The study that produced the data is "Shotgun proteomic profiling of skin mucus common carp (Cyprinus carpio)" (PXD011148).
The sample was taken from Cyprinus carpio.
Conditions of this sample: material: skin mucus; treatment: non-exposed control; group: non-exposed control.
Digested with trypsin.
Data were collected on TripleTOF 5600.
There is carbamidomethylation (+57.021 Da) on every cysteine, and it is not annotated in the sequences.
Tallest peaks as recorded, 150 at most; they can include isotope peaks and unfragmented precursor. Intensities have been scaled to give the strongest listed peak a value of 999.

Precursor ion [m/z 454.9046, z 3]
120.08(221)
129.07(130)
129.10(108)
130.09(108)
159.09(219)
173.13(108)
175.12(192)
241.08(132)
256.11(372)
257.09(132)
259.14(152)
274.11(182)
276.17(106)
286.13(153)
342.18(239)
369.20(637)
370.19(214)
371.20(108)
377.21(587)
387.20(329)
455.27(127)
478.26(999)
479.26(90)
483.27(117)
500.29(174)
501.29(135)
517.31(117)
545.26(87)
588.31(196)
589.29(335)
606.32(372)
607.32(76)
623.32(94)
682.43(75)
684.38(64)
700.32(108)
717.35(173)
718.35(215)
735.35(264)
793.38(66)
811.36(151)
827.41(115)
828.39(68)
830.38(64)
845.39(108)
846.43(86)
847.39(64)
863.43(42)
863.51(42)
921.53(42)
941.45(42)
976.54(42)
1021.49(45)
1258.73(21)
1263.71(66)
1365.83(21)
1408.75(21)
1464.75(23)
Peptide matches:
* WSLLQEQTTTR (confidence 0.99)
Formula: C59H95N17O20; Monoisotopic mass: 1361.6939 Da; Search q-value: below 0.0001; Observed mass: 1361.692 Da
Ions assigned:
175.12: y1
276.17: y2
377.21: y3
478.26: y4
606.32: y5
735.35: y6
863.43: y7
274.11: b2
387.20: b3
500.29: b4
259.14: y2-NH3
588.31: y5-H2O
589.29: y5-NH3
717.35: y6-H2O
256.11: b2-H2O
369.20: b3-H2O
159.09: immonium W
479.26: y4 M+1
607.32: y5 M+1